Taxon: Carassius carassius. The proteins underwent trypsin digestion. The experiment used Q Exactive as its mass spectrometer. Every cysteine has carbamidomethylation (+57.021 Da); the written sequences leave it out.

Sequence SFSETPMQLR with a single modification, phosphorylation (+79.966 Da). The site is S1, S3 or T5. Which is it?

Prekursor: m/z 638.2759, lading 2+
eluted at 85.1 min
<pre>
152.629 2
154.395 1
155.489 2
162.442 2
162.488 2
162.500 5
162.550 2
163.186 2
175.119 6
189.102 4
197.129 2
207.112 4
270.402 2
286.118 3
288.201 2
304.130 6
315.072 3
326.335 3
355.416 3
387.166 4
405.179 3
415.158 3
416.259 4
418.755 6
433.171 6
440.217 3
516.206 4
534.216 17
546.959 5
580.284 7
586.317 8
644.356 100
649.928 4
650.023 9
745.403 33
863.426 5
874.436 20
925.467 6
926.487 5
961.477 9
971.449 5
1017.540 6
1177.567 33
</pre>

S1 is the modified position, so the peptide reads S[Phospho]FSETPMQLR. The ions b2+ at 315.072 and y8+ at 961.477 fit S1 and not S3. Localization to S1 is in line with y6+ at 745.403, y7+ at 874.436 and y8+ at 961.477; localization to T5 is not.

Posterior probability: 99%
Fragment ions:
| m/z | ion |
|---|---|
| 175.12 | y1+ |
| 288.20 | y2+ |
| 416.26 | y3+ |
| 644.36 | y5+ |
| 745.40 | y6+ |
| 874.44 | y7+ |
| 961.48 | y8+ |
| 315.07 | b2+ |
| 304.13 | b3-H3PO4+ |
| 433.17 | b4-H3PO4+ |
| 534.22 | b5-H3PO4+ |